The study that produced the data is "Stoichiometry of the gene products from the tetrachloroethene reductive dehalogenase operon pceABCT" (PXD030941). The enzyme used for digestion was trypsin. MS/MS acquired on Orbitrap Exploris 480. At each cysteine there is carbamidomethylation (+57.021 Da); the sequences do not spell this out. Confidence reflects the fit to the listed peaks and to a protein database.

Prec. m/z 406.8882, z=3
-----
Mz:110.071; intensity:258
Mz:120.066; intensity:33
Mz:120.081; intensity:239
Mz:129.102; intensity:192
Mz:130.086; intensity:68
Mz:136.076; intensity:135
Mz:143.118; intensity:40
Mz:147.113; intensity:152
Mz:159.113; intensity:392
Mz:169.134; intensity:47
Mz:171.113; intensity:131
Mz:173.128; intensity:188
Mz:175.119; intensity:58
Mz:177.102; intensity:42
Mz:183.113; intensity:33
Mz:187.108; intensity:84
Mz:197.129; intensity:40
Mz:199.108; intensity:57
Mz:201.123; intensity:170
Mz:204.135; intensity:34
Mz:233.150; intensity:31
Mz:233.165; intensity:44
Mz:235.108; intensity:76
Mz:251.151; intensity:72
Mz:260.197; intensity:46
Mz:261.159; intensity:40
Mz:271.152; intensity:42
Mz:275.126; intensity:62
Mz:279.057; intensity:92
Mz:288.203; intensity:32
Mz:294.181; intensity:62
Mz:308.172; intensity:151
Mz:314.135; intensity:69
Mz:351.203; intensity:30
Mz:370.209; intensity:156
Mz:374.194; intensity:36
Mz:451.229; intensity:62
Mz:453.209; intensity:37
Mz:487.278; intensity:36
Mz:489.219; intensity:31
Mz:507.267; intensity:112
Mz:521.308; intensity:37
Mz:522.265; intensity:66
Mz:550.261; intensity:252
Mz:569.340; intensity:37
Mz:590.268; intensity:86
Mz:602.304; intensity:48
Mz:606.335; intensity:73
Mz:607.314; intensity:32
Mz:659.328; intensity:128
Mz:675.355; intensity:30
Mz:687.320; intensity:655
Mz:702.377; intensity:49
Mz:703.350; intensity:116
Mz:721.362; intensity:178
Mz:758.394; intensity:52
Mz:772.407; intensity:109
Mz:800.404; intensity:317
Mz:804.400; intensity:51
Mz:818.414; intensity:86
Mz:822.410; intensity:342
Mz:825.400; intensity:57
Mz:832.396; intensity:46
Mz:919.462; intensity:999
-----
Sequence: LSVPTDVHHLT - 99%
Formula: C54H87N15O17 | Precursor error: +1.9 ppm | Explained intensity: 52% | Bonds covered: 9 of 10 | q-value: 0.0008 | Residues whose order the peaks leave open: L1-S2
Fragment ions:
-----
Mz:110.071; intensity:258; assignment:Imm-H
Mz:120.066; intensity:33; assignment:y1
Mz:120.081; intensity:239; assignment:unknown
Mz:129.102; intensity:192; assignment:unknown
Mz:130.086; intensity:68; assignment:unknown
Mz:136.076; intensity:135; assignment:unknown
Mz:143.118; intensity:40; assignment:unknown
Mz:147.113; intensity:152; assignment:unknown
Mz:159.113; intensity:392; assignment:unknown
Mz:169.134; intensity:47; assignment:unknown
Mz:171.113; intensity:131; assignment:unknown
Mz:173.128; intensity:188; assignment:a2
Mz:175.119; intensity:58; assignment:unknown
Mz:177.102; intensity:42; assignment:unknown
Mz:183.113; intensity:33; assignment:b2-H2O
Mz:187.108; intensity:84; assignment:unknown
Mz:197.129; intensity:40; assignment:unknown
Mz:199.108; intensity:57; assignment:unknown
Mz:201.123; intensity:170; assignment:b2
Mz:204.135; intensity:34; assignment:unknown
Mz:233.150; intensity:31; assignment:y2
Mz:233.165; intensity:44; assignment:unknown
Mz:235.108; intensity:76; assignment:unknown
Mz:251.151; intensity:72; assignment:unknown
Mz:260.197; intensity:46; assignment:unknown
Mz:261.159; intensity:40; assignment:unknown
Mz:271.152; intensity:42; assignment:unknown
Mz:275.126; intensity:62; assignment:unknown
Mz:279.057; intensity:92; assignment:unknown
Mz:288.203; intensity:32; assignment:unknown
Mz:294.181; intensity:62; assignment:unknown
Mz:308.172; intensity:151; assignment:unknown
Mz:314.135; intensity:69; assignment:int(PTD)
Mz:351.203; intensity:30; assignment:unknown
Mz:370.209; intensity:156; assignment:y3
Mz:374.194; intensity:36; assignment:int(VHH)
Mz:451.229; intensity:62; assignment:y8-H2O^2+
Mz:453.209; intensity:37; assignment:int(TDVH)
Mz:487.278; intensity:36; assignment:int(VHHL)
Mz:489.219; intensity:31; assignment:int(DVHH)
Mz:507.267; intensity:112; assignment:y4
Mz:521.308; intensity:37; assignment:unknown
Mz:522.265; intensity:66; assignment:unknown
Mz:550.261; intensity:252; assignment:int(PTDVH)
Mz:569.340; intensity:37; assignment:unknown
Mz:590.268; intensity:86; assignment:unknown
Mz:602.304; intensity:48; assignment:unknown
Mz:606.335; intensity:73; assignment:y5
Mz:607.314; intensity:32; assignment:unknown
Mz:659.328; intensity:128; assignment:unknown
Mz:675.355; intensity:30; assignment:unknown
Mz:687.320; intensity:655; assignment:int(PTDVHH)
Mz:702.377; intensity:49; assignment:unknown
Mz:703.350; intensity:116; assignment:y6-H2O
Mz:721.362; intensity:178; assignment:y6
Mz:758.394; intensity:52; assignment:unknown
Mz:772.407; intensity:109; assignment:unknown
Mz:800.404; intensity:317; assignment:unknown
Mz:804.400; intensity:51; assignment:y7-H2O
Mz:818.414; intensity:86; assignment:unknown
Mz:822.410; intensity:342; assignment:y7
Mz:825.400; intensity:57; assignment:unknown
Mz:832.396; intensity:46; assignment:unknown
Mz:919.462; intensity:999; assignment:y8
-----